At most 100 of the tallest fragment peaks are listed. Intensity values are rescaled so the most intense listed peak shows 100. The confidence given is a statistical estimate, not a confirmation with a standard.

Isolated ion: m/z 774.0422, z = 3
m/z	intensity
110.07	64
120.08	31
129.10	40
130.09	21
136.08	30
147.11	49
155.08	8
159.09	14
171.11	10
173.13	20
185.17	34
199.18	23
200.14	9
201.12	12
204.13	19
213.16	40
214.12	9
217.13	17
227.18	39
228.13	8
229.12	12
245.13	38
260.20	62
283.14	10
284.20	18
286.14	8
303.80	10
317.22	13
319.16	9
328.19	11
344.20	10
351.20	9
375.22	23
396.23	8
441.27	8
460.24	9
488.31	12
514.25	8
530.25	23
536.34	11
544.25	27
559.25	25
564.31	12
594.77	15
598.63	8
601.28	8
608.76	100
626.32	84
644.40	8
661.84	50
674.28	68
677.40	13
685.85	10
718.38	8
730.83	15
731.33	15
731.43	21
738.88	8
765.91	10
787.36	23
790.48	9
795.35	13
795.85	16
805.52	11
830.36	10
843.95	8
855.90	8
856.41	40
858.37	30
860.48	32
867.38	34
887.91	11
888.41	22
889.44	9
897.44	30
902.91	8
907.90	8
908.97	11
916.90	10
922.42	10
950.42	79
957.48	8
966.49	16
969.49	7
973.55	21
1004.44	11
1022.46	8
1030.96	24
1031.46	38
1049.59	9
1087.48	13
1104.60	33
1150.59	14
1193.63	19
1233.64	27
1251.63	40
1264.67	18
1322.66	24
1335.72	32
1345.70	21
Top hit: TREGN[Deamidated]DLYHEMIESGVIDLK
Probability: 0.95
Alternatives: none
Calculated mass: 2319.1053 Da
Mass error: -0.2 ppm
Matched intensity: 53%
Bond coverage: 15 of 19
Order not fixed by the main ion series: T1-N5
What each peak is:
110.07,imm H
129.10,y1-H2O
130.09,y1-NH3
136.08,imm Y
147.11,y1
185.17,int VI-CO
201.12,int DL-CO
213.16,int VI
229.12,int DL
260.20,y2
328.19,int VID
375.22,y3
441.27,int VIDL
488.31,y4
544.25,b9++
559.25,b5
608.76,b10++
644.40,y6
674.28,b6
685.85,y12++
730.83,b12++
731.33,b12++ 13C
731.43,y7
787.36,b7
795.35,b13++
795.85,b13++ 13C
830.36,b14-NH3++
858.37,b15-H2O++
860.48,y8
867.38,b15++
907.90,b16-H2O++
916.90,b16++
922.42,a8
950.42,b8
973.55,y9
1022.46,b18-NH3++
1030.96,b18++
1031.46,b18++ 13C
1087.48,b9
1104.60,y10
1233.64,y11

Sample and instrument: Experimental condition: organism: Phyllorhiza punctata; material: mantle; setting: aquarium-maintained adults. Digestion protease: trypsin. Data acquired on Q Exactive HF.